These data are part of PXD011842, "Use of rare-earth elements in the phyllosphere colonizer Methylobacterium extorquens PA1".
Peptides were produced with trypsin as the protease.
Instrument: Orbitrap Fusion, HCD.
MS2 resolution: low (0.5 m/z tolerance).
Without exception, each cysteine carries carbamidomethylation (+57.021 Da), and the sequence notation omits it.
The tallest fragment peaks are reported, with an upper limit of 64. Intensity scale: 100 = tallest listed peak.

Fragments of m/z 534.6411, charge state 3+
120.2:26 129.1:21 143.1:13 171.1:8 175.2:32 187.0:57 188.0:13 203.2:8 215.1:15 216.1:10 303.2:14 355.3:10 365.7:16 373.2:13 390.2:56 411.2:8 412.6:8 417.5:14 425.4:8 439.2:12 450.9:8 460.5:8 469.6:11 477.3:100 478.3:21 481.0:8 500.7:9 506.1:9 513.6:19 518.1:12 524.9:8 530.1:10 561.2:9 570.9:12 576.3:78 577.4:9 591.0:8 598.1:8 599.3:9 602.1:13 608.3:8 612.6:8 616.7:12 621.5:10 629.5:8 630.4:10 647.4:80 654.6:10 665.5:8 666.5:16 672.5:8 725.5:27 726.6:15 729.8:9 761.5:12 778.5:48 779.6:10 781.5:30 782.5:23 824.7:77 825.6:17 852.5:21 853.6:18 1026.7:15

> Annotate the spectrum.
175.2 is y1+ +R | 390.2 is y4+ +GGT | 477.3 is y5+ +S | 576.3 is y6+ +V | 647.4 is y7+ +A | 778.5 is y8+ +M | 439.2 is y9++ +V | 355.3 is b3+ +LLK | 725.5 is b7+ | 824.7 is b8+ +V | 1026.7 is b10+ +MA | 373.2 is y4-NH3+ | 629.5 is y7-H2O+ | 577.4 is y6+ isotope | 726.6 is b7+ isotope | 779.6 is y8+ isotope | 825.6 is b8+ isotope

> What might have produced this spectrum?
{"LLKEVAAVMAVSGGTR": "99%"}

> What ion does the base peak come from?
m/z 477.3 is identified as y5+, representing the last 5 residues (SGGTR), charge 1+.